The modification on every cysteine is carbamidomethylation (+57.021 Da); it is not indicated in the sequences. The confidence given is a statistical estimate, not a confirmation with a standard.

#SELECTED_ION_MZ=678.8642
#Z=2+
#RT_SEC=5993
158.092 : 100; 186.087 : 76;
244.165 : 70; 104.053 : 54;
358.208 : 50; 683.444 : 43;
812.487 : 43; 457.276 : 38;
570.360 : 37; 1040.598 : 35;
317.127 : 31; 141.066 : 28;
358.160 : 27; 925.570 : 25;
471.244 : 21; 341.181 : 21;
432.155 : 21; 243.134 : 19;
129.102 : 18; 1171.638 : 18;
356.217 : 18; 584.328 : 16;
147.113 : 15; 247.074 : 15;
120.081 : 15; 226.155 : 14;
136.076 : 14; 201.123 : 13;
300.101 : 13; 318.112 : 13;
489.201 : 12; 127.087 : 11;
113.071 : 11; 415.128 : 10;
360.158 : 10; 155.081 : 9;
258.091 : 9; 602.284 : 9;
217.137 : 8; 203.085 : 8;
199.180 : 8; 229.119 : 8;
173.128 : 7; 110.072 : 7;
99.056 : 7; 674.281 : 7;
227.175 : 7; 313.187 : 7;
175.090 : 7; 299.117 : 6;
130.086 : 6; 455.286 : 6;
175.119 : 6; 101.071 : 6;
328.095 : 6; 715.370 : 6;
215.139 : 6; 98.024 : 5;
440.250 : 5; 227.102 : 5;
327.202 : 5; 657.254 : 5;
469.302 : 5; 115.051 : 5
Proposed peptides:
  NAMDLEIIVNPK	99%
Mods: none
Calculated monoisotopic mass: 1355.7119 Da
Error: +1.4 ppm
Explained intensity: 83%
Backbone bonds with an ion: 10 of 11
Organism: Dicentrarchus labrax
Fragment ions: 158.092 = a(2)+, 186.087 = b(2)+, 244.165 = y(2)+, 104.053 = Imm-M, 358.208 = y(3)+, 683.444 = y(6)+, 812.487 = y(7)+, 457.276 = y(4)+, 570.360 = y(5)+, 1040.598 = y(9)+, 317.127 = b(3)+, 358.160 = int. DLE, 925.570 = y(8)+, 471.244 = int. DLEI, 341.181 = y(3)-NH3+, 432.155 = b(4)+, 243.134 = int. LE, 129.102 = y(1)-H2O+, 1171.638 = y(10)+, 356.217 = int. LEI, 147.113 = y(1)+, 247.074 = int. MD, 226.155 = y(2)-H2O+, 201.123 = int. DL-CO, 300.101 = b(3)-NH3+, 318.112 = int. AMD, 489.201 = int. MDLE, 415.128 = b(4)-NH3+, 360.158 = int. MDL, 203.085 = int. AM, 199.180 = int. II-CO, 229.119 = int. DL, 674.281 = b(6)+, 227.175 = int. II, 175.090 = int. AM-CO, 299.117 = b(3)-H2O+, 130.086 = y(1)-NH3+, 455.286 = int. EIIV, 215.139 = int. LE-CO, 440.250 = y(4)-NH3+, 327.202 = int. IVN, 657.254 = b(6)-NH3+, 469.302 = int. LEII

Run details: The sample was obtained from Dicentrarchus labrax. Conditions of this sample: material: liver; time: 85 days of feeding. Enzyme used for proteolysis: trypsin. Instrument for these spectra: Q Exactive.